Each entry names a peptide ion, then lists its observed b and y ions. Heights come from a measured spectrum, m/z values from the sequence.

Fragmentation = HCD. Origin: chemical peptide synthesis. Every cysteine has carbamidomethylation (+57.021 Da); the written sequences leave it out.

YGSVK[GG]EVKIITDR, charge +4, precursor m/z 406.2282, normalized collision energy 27
	175.119 24 = y1
	221.092 16 = b2
	249.157 5 = y6+++
	252.642 3 = y4++
	290.146 11 = y2
	308.124 11 = b3
	373.232 13 = y6++
	391.194 100 = y3
	411.240 3 = b10+++
	422.766 17 = y7++
	438.930 4 = y10+++
	467.940 12 = y11+++
	487.287 19 = y8++
	504.278 65 = y4
	559.814 7 = b9++
	608.356 27 = y9++
	617.362 38 = y5
	657.891 10 = y10++
	701.407 8 = y11++
	745.457 10 = y6
	844.525 4 = y7
	877.441 11 = b7
	973.568 3 = y8

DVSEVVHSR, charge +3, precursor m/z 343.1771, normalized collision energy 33
	175.119 55 = y1
	200.109 33 = y3++
	215.103 12 = b2
	249.643 23 = y4++
	262.151 38 = y2
	299.177 13 = y5++
	363.698 3 = y6++
	399.210 98 = y3
	407.214 8 = y7++
	498.278 100 = y4
	597.347 86 = y5
	726.389 10 = y6

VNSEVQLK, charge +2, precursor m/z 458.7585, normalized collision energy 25
	147.113 6 = y1
	214.119 35 = b2
	260.197 7 = y2
	301.151 4 = b3
	352.203 1 = y6++
	388.255 9 = y3
	409.224 4 = y7++
	430.193 2 = b4
	487.324 25 = y4
	616.366 12 = y5
	703.398 100 = y6
	817.441 53 = y7

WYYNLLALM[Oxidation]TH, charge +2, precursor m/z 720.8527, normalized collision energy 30
	156.077 30 = y1
	257.124 36 = y2
	350.150 92 = b2
	404.160 45 = y3
	513.213 19 = b3
	517.244 53 = y4
	588.281 100 = y5
	627.256 6 = b4
	701.365 94 = y6
	740.340 15 = b5
	814.449 32 = y7
	928.492 53 = y8
	1091.555 85 = y9
	1254.619 15 = y10

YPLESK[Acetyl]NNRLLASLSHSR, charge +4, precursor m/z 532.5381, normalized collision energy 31
	175.119 10 = y1
	200.109 16 = y3++
	243.625 24 = y4++
	261.123 23 = b2
	262.151 15 = y2
	300.167 8 = y5++
	343.683 9 = y6++
	379.201 3 = y7++
	399.210 34 = y3
	456.588 3 = y12+++
	486.242 80 = y4
	503.250 3 = b4
	542.301 29 = y14+++
	572.791 10 = b9++
	585.315 34 = y15+++
	599.326 19 = y5
	623.010 46 = y16+++
	627.357 4 = y11++
	629.333 13 = b10++
	655.361 70 = y17+++
	684.379 30 = y12++
	685.875 14 = b11++
	686.358 36 = y6
	721.394 17 = b12++
	757.395 46 = y7
	764.910 15 = b13++
	769.432 16 = y13++
	812.948 100 = y14++
	870.479 10 = y8
	877.469 92 = y15++
	934.011 33 = y16++

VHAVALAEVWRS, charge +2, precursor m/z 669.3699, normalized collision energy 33
	106.050 1 = y1
	237.135 100 = b2
	262.151 2 = y2
	308.172 73 = b3
	407.240 12 = b4
	448.230 4 = y3
	478.277 8 = b5
	547.299 8 = y4
	591.361 4 = b6
	619.836 23 = y11++
	676.341 7 = y5
	747.378 20 = y6
	791.441 2 = b8
	860.462 22 = y7
	931.500 46 = y8
	1030.568 47 = y9
	1101.605 96 = y10
	1238.664 1 = y11

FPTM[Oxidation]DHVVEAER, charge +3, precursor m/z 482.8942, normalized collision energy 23
	175.119 4 = y1
	245.128 9 = b2
	302.158 4 = y5++
	351.693 5 = y6++
	373.152 14 = b6++
	375.199 6 = y3
	420.222 4 = y7++
	422.687 23 = b7++
	472.221 8 = b8++
	504.241 23 = y4
	536.742 1 = b9++
	551.253 6 = y9++
	572.261 1 = b10++
	601.777 63 = y10++
	603.310 41 = y5
	650.304 100 = y11++
	702.378 6 = y6
	745.297 18 = b6
	844.366 4 = b7

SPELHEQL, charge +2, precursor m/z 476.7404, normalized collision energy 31
	132.102 35 = y1
	185.092 47 = b2
	260.160 14 = y2
	314.135 14 = b3
	433.224 100 = y7++
	526.262 37 = y4
	639.346 27 = y5
	693.320 37 = b6
	768.389 43 = y6
	821.379 14 = b7
	865.441 16 = y7

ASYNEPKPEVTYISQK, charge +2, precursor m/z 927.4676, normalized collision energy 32
	147.113 32 = y1
	159.076 3 = b2
	275.171 23 = y2
	322.140 5 = b3
	362.203 100 = y3
	436.183 20 = b4
	475.287 27 = y4
	532.785 3 = y9++
	558.272 2 = b10++
	565.225 40 = b5
	596.832 2 = y10++
	608.796 7 = b11++
	638.351 15 = y5
	645.359 14 = y11++
	662.278 3 = b6
	690.328 4 = b12++
	709.880 1 = y12++
	739.398 20 = y6
	766.901 12 = y13++
	790.373 8 = b7
	838.467 8 = y7
	848.433 11 = y14++
	854.415 3 = b15++
	887.426 2 = b8
	891.949 8 = y15++
	967.509 4 = y8
	1064.562 73 = y9
	1115.537 8 = b10
	1192.657 7 = y10
	1216.584 14 = b11
	1289.710 70 = y11
	1379.648 17 = b12
	1418.753 6 = y12
	1492.732 12 = b13
	1532.796 4 = y13
	1579.764 6 = b14

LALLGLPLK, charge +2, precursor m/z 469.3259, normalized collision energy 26
	147.113 5 = y1
	185.128 65 = b2
	260.197 2 = y2
	298.213 46 = b3
	320.723 2 = y6++
	357.250 52 = y3
	377.265 15 = y7++
	411.297 6 = b4
	412.784 1 = y8++
	468.318 5 = b5
	470.334 6 = y4
	527.355 100 = y5
	581.402 1 = b6
	640.439 75 = y6
	678.455 1 = b7
	753.523 77 = y7
	824.560 31 = y8

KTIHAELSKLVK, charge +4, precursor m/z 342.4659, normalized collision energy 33
	147.113 100 = y1
	180.136 5 = y3++
	230.150 5 = b2
	240.650 10 = b4++
	246.181 63 = y2
	276.169 3 = b5++
	287.700 5 = y5++
	340.690 8 = b6++
	342.210 20 = y9+++
	343.234 5 = b3
	344.242 5 = y6++
	359.265 35 = y3
	444.282 5 = y8++
	480.293 8 = b4
	487.360 12 = y4
	512.811 18 = y9++
	551.330 5 = b5
	574.392 23 = y5
	680.373 8 = b6
	687.476 10 = y6
	793.457 3 = b7
	816.519 5 = y7
	887.556 5 = y8